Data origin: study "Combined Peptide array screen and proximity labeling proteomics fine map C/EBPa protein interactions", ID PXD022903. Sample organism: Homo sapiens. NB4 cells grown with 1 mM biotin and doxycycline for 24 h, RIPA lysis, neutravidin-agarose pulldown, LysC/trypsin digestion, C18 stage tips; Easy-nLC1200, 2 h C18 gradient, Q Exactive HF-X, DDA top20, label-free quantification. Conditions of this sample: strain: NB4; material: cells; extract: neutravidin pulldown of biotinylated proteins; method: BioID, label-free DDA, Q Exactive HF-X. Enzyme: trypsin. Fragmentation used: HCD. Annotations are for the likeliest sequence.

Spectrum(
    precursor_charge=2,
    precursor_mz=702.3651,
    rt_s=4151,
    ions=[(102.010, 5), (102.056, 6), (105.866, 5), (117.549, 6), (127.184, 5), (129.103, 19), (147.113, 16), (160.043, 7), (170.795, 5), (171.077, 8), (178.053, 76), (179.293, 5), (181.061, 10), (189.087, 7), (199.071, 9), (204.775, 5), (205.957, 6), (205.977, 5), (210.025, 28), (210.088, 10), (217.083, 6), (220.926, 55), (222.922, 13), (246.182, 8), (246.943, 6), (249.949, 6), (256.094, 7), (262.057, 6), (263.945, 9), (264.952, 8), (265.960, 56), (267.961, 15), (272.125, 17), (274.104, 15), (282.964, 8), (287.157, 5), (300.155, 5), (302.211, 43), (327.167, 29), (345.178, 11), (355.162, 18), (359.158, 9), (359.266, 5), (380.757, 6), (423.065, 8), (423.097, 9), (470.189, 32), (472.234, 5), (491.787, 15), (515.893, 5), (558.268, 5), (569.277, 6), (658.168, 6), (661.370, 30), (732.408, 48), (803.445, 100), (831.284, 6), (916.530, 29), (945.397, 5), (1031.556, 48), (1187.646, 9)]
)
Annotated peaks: a1 102.056; y1-18 129.103; y1 147.113; a2 189.087; b2-18 199.071; b2 217.083; y2 246.182; b3-18 256.094; int GVD 272.125; b3 274.104; int DIA 300.155; b4-18 355.162; int SGVD 359.158; y3 359.266; b5-18 470.189; y6 661.370; y7 732.408; y8 803.445; y9 916.530; y10 1031.556; y12 1187.646
Match: ESGVDIAAGNMLVK
Confidence in the match: 99%
PTMs: none
Chemical formula: C59H102N16O21S
Error: +2.2 ppm
Share of listed intensity explained: 46%
Bond coverage: 10 of 13
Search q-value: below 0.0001
Protein match: Trifunctional purine biosynthetic protein adenosine-3 (GART, P22102)
Location: 439-452
Species: Homo sapiens
Observed mass: 1402.716 Da